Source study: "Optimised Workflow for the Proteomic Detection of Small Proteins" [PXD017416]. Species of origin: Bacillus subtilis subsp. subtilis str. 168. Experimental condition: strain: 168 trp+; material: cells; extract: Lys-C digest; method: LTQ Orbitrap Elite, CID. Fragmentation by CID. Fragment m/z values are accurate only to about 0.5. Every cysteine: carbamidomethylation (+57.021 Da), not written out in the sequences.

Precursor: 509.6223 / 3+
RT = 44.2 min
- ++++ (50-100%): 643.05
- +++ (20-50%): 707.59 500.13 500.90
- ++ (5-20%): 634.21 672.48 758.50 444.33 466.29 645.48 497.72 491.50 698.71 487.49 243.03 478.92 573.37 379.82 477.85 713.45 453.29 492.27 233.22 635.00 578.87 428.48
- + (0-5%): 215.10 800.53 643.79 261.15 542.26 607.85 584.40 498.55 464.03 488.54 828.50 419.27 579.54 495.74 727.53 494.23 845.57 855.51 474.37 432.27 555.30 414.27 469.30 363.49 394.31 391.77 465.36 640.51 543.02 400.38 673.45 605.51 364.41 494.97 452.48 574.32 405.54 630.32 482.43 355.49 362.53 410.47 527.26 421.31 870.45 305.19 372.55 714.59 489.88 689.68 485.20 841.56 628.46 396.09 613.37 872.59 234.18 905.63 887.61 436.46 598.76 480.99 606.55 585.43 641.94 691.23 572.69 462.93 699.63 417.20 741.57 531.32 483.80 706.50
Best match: IEQRLSQVEPISK (confident)
Modifications: none; Error: -0.9 ppm; Explained intensity: 37%; Backbone bonds with an ion: 7 of 12; Protein: 33 kDa chaperonin (hslO, P37565); Taxon: Bacillus subtilis; Residues whose order the peaks leave open: Q3-L5, P10-K13
Annotated peaks:
b2 243.03
y4 444.33
y5 573.37
y5 13C 574.32
b5 640.51
y11++ 643.05
y6 672.48
y6 13C 673.45
y12++ 707.59
b6 727.53
y7 800.53
b7 855.51